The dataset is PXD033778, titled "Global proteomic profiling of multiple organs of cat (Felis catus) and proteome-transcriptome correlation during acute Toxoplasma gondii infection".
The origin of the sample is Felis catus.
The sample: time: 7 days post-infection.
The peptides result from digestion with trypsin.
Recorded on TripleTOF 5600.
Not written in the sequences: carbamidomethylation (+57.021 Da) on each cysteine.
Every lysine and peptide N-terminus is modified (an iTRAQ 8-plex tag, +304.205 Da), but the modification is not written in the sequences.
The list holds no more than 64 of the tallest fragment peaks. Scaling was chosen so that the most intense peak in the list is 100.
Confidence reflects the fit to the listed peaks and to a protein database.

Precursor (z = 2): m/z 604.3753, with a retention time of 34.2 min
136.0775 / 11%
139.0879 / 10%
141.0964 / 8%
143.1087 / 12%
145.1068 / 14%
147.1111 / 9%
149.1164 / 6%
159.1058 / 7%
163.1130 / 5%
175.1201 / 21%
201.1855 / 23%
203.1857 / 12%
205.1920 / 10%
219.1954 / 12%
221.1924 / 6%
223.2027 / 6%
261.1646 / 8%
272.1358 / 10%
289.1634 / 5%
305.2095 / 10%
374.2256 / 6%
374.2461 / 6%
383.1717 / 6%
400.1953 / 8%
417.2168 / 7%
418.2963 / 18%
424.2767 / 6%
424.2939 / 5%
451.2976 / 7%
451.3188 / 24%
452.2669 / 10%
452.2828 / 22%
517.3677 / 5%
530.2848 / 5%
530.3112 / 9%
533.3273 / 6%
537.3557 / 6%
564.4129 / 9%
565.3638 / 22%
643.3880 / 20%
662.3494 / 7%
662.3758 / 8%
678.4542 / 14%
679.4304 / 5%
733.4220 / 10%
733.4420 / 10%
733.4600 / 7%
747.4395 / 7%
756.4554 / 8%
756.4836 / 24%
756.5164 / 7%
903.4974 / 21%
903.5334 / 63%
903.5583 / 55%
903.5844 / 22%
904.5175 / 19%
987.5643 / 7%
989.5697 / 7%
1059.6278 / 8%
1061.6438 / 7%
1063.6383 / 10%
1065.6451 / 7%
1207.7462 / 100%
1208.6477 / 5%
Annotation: 175.1201 (y1 +R); 289.1634 (y2 +N); 417.2168 (y3 +Q); 530.3112 (y4 +I); 643.3880 (y5 +L); 756.4836 (y6 +I); 452.2828 (b1 +F); 565.3638 (b2 +I); 678.4542 (b3 +L); 272.1358 (y2-NH3); 400.1953 (y3-NH3); 424.2939 (a1); 1207.7462 (parent)
Sequence: FILIQNR
P(correct): 0.99
Mods: only the fixed ones | Theoretical neutral mass: 1206.7391 Da | Error: -2.6 ppm | Bonds covered: 6 of 6 | Stretches of unproven order: none